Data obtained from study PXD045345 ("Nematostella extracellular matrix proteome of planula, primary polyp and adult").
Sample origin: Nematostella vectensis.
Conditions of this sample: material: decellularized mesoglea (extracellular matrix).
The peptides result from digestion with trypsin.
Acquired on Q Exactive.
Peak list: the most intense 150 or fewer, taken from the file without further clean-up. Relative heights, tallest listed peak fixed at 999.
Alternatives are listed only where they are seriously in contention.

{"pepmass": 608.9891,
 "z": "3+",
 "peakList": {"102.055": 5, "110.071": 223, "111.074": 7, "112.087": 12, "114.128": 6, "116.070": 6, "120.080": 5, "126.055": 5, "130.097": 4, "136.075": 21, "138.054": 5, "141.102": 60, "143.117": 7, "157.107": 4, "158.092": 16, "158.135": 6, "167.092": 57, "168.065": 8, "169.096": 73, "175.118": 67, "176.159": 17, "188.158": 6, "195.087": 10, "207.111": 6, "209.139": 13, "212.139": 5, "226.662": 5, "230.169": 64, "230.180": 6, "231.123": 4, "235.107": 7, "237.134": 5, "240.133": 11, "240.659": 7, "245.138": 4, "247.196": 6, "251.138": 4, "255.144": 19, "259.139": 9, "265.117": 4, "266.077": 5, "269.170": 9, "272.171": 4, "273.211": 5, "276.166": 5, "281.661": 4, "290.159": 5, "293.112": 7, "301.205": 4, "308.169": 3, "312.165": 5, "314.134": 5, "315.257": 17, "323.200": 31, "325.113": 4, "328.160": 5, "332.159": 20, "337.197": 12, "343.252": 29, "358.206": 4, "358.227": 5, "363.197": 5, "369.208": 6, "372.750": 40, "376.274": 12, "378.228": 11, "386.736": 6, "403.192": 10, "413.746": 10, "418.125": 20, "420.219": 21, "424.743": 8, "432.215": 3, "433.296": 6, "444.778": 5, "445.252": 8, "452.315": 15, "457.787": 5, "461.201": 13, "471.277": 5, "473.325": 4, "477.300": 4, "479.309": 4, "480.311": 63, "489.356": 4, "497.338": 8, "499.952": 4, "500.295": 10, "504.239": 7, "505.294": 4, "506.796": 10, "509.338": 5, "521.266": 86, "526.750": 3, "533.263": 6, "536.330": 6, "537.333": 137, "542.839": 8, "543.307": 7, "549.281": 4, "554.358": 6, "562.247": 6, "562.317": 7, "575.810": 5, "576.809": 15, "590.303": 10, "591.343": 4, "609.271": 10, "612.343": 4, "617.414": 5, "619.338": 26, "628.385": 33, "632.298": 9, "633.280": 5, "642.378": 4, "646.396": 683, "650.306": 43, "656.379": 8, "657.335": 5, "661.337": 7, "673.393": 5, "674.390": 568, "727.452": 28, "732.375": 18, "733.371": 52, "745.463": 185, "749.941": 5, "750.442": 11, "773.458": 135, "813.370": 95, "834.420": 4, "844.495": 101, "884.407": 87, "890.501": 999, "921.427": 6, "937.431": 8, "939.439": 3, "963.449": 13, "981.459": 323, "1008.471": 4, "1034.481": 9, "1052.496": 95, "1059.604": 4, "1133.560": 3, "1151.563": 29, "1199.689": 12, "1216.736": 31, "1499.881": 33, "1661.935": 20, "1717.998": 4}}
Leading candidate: (tmt)-LHGHVAPAYETGSTR (confidence 99%)
PTMs: a TMT 6/10/11-plex tag on the N-terminus
Formula: C77[13C]4H126N23[15N]O24
Calculated monoisotopic mass: 1823.9481 Da
Bonds covered: 14 of 14
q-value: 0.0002
Neutral mass: 1823.945 Da
Order not shown by the fragments: none
Identified fragments:
* 175.118 = y1
* 276.166 = y2
* 363.197 = y3
* 420.219 = y4
* 521.266 = y5
* 650.306 = y6
* 813.370 = y7
* 884.407 = y8
* 981.459 = y9
* 1052.496 = y10
* 526.750 = y10(2+)
* 1151.563 = y11
* 343.252 = b1
* 480.311 = b2
* 240.659 = b2(2+)
* 537.333 = b3
* 269.170 = b3(2+)
* 674.390 = b4
* 773.458 = b5
* 844.495 = b6
* 471.277 = b7(2+)
* 506.796 = b8(2+)
* 157.107 = y1-18
* 158.092 = y1-17
* 259.139 = y2-17
* 403.192 = y4-17
* 504.239 = y5-17
* 632.298 = y6-18
* 633.280 = y6-17
* 963.449 = y9-18
* 1034.481 = y10-18
* 1133.560 = y11-18
* 656.379 = b4-18
* 378.228 = b5-18(2+)
* 413.746 = b6-18(2+)
* 315.257 = a1
* 452.315 = a2
* 509.338 = a3
* 646.396 = a4
* 745.463 = a5
* 141.102 = AP-28 internal
* 167.092 = HG-28 internal
* 169.096 = AP internal
* 195.087 = HG internal
* 207.111 = AY-28 internal
* 209.139 = HV-28 internal
* 235.107 = AY internal
* 237.134 = HV internal
* 240.133 = APA internal
* 265.117 = YE-28 internal
* 293.112 = YE internal
* 308.169 = HVA internal
* 332.159 = PAY internal
* 461.201 = PAYE internal
* 562.247 = PAYET internal
* 102.055 = immonium E
* 110.071 = immonium H
* 112.087 = immonium R-17
* 136.075 = immonium Y
* 230.169 = cleaved tag
* 111.074 = immonium H 13C